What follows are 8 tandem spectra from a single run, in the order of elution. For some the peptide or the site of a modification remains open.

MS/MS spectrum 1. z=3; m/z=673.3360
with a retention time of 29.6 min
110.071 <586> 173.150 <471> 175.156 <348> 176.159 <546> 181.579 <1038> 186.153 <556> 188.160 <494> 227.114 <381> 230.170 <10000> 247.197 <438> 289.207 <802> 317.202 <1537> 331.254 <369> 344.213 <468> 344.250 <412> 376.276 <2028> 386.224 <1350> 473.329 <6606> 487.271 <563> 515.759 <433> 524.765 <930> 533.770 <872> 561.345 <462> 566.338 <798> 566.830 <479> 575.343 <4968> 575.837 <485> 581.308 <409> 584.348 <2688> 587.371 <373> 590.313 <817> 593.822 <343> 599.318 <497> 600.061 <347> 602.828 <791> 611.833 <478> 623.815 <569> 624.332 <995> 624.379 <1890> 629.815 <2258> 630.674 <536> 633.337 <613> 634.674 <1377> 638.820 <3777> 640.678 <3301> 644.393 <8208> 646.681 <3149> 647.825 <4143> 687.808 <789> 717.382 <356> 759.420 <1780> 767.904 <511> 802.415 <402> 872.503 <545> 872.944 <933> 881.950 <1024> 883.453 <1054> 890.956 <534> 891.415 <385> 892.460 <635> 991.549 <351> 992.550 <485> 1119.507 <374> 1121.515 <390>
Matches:
#1 [TMT6plex]-SS[Phospho]TGSSSSRLDGNPK[TMT6plex]	90%
#2 [TMT6plex]-SST[Phospho]GSSSSRLDGNPK[TMT6plex]	5%
Localization is not certain.
Molecular formula: C73[13C]8H139N22[15N]2O33P
Taxon: Plasmodium falciparum
Peak identities under the best match: y1 at 376.276; y2 at 473.329; y3 at 587.371; y4 at 644.393; y5 at 759.420; y6 at 872.503; y12 2+ at 717.382; y13 2+ at 767.904; b1 at 317.202; b11 2+ at 687.808; y14-H3PO4 2+ at 802.415; b2-H3PO4 at 386.224; b3-H3PO4 at 487.271; b9-H3PO4 2+ at 524.765; b10-H3PO4 2+ at 581.308; b11-H3PO4 2+ at 638.820; a1 at 289.207; p-H3PO4 3+ at 640.678; intact tag at 230.170

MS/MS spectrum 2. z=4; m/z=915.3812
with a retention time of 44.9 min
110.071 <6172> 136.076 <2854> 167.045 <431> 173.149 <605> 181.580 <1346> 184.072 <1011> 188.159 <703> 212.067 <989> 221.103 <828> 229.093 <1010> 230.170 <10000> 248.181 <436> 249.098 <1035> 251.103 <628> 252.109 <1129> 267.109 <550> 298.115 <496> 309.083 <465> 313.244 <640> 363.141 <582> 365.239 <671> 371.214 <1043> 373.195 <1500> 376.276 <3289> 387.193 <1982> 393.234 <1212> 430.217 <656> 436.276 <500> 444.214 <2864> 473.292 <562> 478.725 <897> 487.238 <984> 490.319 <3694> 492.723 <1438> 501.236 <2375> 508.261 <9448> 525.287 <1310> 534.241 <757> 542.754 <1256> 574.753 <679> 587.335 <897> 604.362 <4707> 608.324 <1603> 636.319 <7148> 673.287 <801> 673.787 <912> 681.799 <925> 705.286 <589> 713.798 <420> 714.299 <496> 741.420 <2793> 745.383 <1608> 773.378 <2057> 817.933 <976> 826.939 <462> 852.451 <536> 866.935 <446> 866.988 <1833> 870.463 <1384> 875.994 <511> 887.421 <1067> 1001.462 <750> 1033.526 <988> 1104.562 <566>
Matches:
#1 [TMT6plex]-YDQHNNM[Oxidation]YDYNNNNNNS[Phospho]NAYEHNNK[TMT6plex]	55%
#2 [TMT6plex]-YDQHNNM[Oxidation]YDY[Phospho]NNNNNNSNAYEHNNK[TMT6plex]	35%
Localization is not certain.
Taxon: Plasmodium falciparum
Peak identities under the best match: y1 at 376.276; y2 at 490.319; y3 at 604.362; y4 at 741.420; y4 2+ at 371.214; y5 at 870.463; y6 at 1033.526; y7 at 1104.562; b1 at 393.234; b2 at 508.261; b3 at 636.319; b4 at 773.378; b4 2+ at 387.193; b5 at 887.421; b5 2+ at 444.214; b6 at 1001.462; b6 2+ at 501.236; b7 2+ at 574.753; b9 2+ at 713.798; y2-NH3 at 473.292; y3-NH3 at 587.335; y5-H2O at 852.451; b6-NH3 2+ at 492.723; b9-NH3 2+ at 705.286; a1 at 365.239; a3 at 608.324; a4 at 745.383; int NN at 229.093; int EH-H2O at 249.098; int HN at 252.109; int EH at 267.109; immonium H at 110.071; immonium Y at 136.076; intact tag at 230.170; b9 2+ 13C at 714.299

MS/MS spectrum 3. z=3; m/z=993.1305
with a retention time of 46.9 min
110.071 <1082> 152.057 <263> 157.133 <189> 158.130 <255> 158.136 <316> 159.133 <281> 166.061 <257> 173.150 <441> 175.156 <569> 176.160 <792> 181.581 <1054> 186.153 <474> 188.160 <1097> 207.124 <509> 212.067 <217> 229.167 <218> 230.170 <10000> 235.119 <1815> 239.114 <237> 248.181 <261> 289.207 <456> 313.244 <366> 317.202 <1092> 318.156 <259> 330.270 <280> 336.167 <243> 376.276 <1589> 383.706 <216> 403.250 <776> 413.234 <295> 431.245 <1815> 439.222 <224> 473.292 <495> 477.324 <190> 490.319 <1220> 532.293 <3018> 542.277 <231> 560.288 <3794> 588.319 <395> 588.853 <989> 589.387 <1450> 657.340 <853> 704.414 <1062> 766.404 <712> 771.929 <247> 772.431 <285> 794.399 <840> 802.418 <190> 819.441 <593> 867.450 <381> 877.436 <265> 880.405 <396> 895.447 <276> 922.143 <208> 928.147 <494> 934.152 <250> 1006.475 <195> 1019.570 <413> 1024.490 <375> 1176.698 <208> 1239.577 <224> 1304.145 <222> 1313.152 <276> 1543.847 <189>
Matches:
#1 [TMT6plex]-SNEPHTETNS[Phospho]S[Phospho]IDK[TMT6plex]DDVNK[TMT6plex]	80%
#2 [TMT6plex]-SNEPHTET[Phospho]NSS[Phospho]IDK[TMT6plex]DDVNK[TMT6plex]	10%
#3 [TMT6plex]-SNEPHTET[Phospho]NS[Phospho]SIDK[TMT6plex]DDVNK[TMT6plex]	10%
Localization is not certain.
Taxon: Plasmodium falciparum
Peak identities under the best match: y1 at 376.276; y2 at 490.319; y3 at 589.387; y4 at 704.414; y5 at 819.441; y6 at 1176.698; y6 2+ at 588.853; b1 at 317.202; b2 at 431.245; b3 at 560.288; b4 at 657.340; b5 at 794.399; b6 at 895.447; b7 at 1024.490; b9 at 1239.577; y2-NH3 at 473.292; y5-NH3 at 802.418; b2-H2O at 413.234; b3-H2O at 542.277; b6-H2O at 877.436; b6-H2O 2+ at 439.222; b7-H2O at 1006.475; a1 at 289.207; a2 at 403.250; a3 at 532.293; a5 at 766.404; a6 at 867.450; int PH-CO at 207.124; int PH at 235.119; int HT at 239.114; int PHT-H2O at 318.156; int PHT at 336.167; int DK[TMT6plex]D at 588.319; immonium H at 110.071; intact tag at 230.170

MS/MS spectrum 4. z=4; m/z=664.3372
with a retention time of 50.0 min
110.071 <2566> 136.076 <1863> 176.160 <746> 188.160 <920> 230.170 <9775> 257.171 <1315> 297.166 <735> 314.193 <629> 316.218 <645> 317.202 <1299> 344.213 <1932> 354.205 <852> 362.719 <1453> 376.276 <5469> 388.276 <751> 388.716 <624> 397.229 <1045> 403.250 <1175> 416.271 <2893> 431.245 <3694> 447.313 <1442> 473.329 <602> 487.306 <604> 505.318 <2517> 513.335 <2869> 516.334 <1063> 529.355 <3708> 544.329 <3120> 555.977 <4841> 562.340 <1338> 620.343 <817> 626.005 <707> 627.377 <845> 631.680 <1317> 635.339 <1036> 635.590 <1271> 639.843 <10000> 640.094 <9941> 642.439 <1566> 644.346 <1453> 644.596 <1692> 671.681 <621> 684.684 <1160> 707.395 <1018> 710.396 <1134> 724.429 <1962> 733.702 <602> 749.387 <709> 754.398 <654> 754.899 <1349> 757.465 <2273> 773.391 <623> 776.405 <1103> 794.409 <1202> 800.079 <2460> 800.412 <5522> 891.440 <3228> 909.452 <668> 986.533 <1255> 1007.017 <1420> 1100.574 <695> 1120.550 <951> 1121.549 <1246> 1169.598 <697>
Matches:
#1 [TMT6plex]-NSIYSDTQSS[Phospho]K[TMT6plex]REDEK[TMT6plex]	30%
#2 [TMT6plex]-NSIYSDTQS[Phospho]SK[TMT6plex]REDEK[TMT6plex]	25%
#3 [TMT6plex]-NSIYSDT[Phospho]QSSK[TMT6plex]REDEK[TMT6plex]	20%
#4 [TMT6plex]-NSIYS[Phospho]DTQSSK[TMT6plex]REDEK[TMT6plex]	20%
Localization is not certain.
Taxon: Plasmodium falciparum
Peak identities under the best match: y1 at 376.276; y2 at 505.318; y3 at 620.343; y4 at 749.387; b1 at 344.213; b2 at 431.245; b3 at 544.329; b4 at 707.395; b6 at 909.452; y2-H2O at 487.306; y13-H3PO4 2+ at 1007.017; b6-H2O at 891.440; b8-H2O at 1120.550; a1 at 316.218; a2 at 403.250; a3 at 516.334; p-H3PO4 4+ at 639.843; immonium Y at 136.076; intact tag at 230.170; p-H3PO4 4+ 13C at 640.094; b8-H2O 13C at 1121.549

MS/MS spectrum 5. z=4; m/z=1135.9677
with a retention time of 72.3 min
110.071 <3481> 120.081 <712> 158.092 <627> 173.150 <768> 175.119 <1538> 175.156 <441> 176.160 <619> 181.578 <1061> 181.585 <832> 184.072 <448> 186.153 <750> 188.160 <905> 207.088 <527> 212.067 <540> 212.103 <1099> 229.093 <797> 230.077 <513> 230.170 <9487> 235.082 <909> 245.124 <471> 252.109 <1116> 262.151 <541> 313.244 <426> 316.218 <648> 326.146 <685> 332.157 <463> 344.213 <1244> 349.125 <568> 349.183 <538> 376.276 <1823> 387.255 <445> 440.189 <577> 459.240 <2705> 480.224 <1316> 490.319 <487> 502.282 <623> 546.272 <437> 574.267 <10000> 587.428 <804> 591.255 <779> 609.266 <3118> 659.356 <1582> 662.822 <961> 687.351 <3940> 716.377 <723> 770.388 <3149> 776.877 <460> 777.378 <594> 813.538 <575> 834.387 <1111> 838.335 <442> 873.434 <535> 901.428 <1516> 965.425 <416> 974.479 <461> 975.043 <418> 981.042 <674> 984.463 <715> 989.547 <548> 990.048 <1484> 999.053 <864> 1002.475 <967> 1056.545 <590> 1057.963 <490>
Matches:
#1 [TMT6plex]-NDDIM[Oxidation]MT[Phospho]PNNNHNNNTEDFSDDDLDEK[TMT6plex]NDEMSSR	60%
#2 [TMT6plex]-NDDIM[Oxidation]MTPNNNHNNNTEDFS[Phospho]DDDLDEK[TMT6plex]NDEMSSR	15%
#3 [TMT6plex]-NDDIM[Oxidation]MTPNNNHNNNT[Phospho]EDFSDDDLDEK[TMT6plex]NDEMSSR	10%
Localization is not certain.
Taxon: Plasmodium falciparum
Peak identities under the best match: y1 at 175.119; y2 at 262.151; y3 at 349.183; y4 at 480.224; y5 at 609.266; y7 at 838.335; y9 2+ at 662.822; y11 2+ at 776.877; b1 at 344.213; b2 at 459.240; b3 at 574.267; b4 at 687.351; b5 at 834.387; b6 at 965.425; y1-NH3 at 158.092; y2-NH3 at 245.124; y3-NH3 at 332.157; y5-H2O at 591.255; y16-NH3 2+ at 1057.963; b5-CH4SO at 770.388; b6-CH4SO at 901.428; a1 at 316.218; a3 at 546.272; a4 at 659.356; int PN at 212.103; int NN at 229.093; int ND at 230.077; int NH at 252.109; int PNN at 326.146; int PNNN at 440.189; int DEK[TMT6plex]N at 716.377; immonium H at 110.071; immonium F at 120.081; intact tag at 230.170; y11 2+ 13C at 777.378

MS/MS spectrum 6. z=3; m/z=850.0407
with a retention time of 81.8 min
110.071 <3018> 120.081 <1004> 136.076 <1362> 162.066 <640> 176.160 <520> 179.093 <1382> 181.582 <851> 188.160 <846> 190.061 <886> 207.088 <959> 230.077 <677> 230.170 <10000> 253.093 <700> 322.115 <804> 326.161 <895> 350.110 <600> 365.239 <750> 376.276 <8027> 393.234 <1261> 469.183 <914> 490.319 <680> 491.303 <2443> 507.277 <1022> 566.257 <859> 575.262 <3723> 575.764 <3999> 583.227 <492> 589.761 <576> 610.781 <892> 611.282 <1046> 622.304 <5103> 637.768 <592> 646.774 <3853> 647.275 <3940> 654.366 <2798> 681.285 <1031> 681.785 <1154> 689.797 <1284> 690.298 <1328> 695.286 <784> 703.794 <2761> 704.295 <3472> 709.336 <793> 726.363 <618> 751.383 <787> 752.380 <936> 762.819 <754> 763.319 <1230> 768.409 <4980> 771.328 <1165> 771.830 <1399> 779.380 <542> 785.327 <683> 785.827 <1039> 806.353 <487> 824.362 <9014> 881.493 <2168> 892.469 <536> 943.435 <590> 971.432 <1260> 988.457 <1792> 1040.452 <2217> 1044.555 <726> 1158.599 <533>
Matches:
#1 [TMT6plex]-YNDSDFS[Phospho]HDNYINYDK[TMT6plex]	99%
Molecular formula: C104[13C]8H157N24[15N]2O40P
Taxon: Plasmodium falciparum
Peak identities: y1 at 376.276; y2 at 491.303; y3 at 654.366; y4 at 768.409; y5 at 881.493; y6 at 1044.555; y7 at 1158.599; y14 3+ at 681.285; b1 at 393.234; b2 at 507.277; b3 at 622.304; b4 at 709.336; b5 at 824.362; b6 at 971.432; y4-NH3 at 751.383; b5-H2O at 806.353; b7-H3PO4 at 1040.452; b9-H3PO4 2+ at 646.774; b10-H3PO4 2+ at 703.794; b11-H3PO4 2+ at 785.327; a1 at 365.239; a6 at 943.435; int ND at 230.077; int HD at 253.093; immonium H at 110.071; immonium F at 120.081; immonium Y at 136.076; intact tag at 230.170; b9-H3PO4 2+ 13C at 647.275; b10-H3PO4 2+ 13C at 704.295; b11-H3PO4 2+ 13C at 785.827

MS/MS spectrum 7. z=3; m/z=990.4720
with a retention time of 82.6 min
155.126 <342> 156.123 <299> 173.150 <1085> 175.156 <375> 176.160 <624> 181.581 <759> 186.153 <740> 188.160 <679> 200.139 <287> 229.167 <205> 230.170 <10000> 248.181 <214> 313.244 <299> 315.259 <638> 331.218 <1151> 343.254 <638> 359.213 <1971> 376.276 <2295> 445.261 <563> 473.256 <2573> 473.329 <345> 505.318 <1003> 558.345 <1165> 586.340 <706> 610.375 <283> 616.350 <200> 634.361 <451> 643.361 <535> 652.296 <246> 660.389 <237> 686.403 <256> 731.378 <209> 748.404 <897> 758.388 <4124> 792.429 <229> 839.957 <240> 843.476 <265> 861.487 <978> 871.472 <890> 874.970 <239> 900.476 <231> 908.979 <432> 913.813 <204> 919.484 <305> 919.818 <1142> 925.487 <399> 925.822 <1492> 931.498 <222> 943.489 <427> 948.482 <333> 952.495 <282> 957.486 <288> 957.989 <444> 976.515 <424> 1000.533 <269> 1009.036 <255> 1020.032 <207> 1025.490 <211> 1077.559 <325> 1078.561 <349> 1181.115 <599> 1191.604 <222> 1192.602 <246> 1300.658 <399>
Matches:
#1 [TMT6plex]-ENIGDISS[Phospho]S[Phospho]K[TMT6plex]ENTDINEEK[TMT6plex]	35%
#2 [TMT6plex]-ENIGDIS[Phospho]S[Phospho]SK[TMT6plex]ENTDINEEK[TMT6plex]	35%
#3 [TMT6plex]-ENIGDIS[Phospho]SS[Phospho]K[TMT6plex]ENTDINEEK[TMT6plex]	25%
Localization is not certain.
Taxon: Plasmodium falciparum
Peak identities under the best match: y1 at 376.276; y2 at 505.318; y3 at 634.361; y4 at 748.404; y5 at 861.487; y6 at 976.515; y7 at 1077.559; y8 at 1191.604; b1 at 359.213; b2 at 473.256; b3 at 586.340; b4 at 643.361; b5 at 758.388; b6 at 871.472; y3-H2O at 616.350; y4-NH3 at 731.378; y5-H2O at 843.476; a1 at 331.218; a2 at 445.261; a3 at 558.345; intact tag at 230.170; y7 13C at 1078.561; y8 13C at 1192.602

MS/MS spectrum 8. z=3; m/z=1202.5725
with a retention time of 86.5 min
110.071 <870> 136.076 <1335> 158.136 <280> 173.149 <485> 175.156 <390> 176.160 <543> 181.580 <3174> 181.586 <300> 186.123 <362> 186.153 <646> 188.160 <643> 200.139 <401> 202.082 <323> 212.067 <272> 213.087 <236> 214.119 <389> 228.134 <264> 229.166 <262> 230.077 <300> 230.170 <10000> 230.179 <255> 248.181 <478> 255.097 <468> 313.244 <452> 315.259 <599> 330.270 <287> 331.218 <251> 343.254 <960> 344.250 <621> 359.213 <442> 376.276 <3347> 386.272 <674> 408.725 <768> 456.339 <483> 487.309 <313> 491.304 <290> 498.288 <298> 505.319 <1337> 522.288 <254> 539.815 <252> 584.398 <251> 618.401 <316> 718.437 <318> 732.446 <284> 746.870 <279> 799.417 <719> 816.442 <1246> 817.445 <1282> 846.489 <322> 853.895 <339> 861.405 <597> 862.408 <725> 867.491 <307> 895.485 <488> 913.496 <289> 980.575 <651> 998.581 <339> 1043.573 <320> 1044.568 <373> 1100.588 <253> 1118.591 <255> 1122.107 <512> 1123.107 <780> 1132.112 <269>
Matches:
#1 [TMT6plex]-REVSDLNTYSDNDVNVNINNS[Phospho]SNNIEK[TMT6plex]	35%
#2 [TMT6plex]-REVSDLNTYSDNDVNVNINNSS[Phospho]NNIEK[TMT6plex]	35%
#3 [TMT6plex]-REVSDLNTY[Phospho]SDNDVNVNINNSSNNIEK[TMT6plex]	15%
Localization is not certain.
Taxon: Plasmodium falciparum
Peak identities under the best match: y1 at 376.276; y2 at 505.319; y3 at 618.401; y4 at 732.446; y5 at 846.489; b1 at 386.272; b5 at 816.442; b5 2+ at 408.725; b7 at 1043.573; b7 2+ at 522.288; y2-H2O at 487.309; b2-NH3 at 498.288; b5-NH3 at 799.417; immonium Y at 136.076; intact tag at 230.170; b5 13C at 817.445; b7 13C at 1044.568

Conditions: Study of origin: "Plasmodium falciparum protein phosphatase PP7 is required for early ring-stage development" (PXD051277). Sample organism: Plasmodium falciparum 3D7. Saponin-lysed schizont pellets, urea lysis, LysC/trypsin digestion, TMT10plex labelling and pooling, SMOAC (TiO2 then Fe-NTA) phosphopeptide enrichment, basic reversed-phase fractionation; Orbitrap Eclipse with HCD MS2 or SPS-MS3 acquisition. Sample details: strain: 3D7 DiCre PP7-HA:loxP; material: schizonts (saponin-lysed parasite pellet); medium: RPMI 1640 with Albumax II in human erythrocytes; extract: SMOAC phosphopeptide enrichment, basic reversed-phase fractionation; tmt channels: vehicle (DMSO) vs rapamycin-induced PP7 disruption, 5 each; fraction: fraction 4. Proteins were cut into peptides with trypsin. MS instrument: Orbitrap Eclipse | fragmentation: HCD.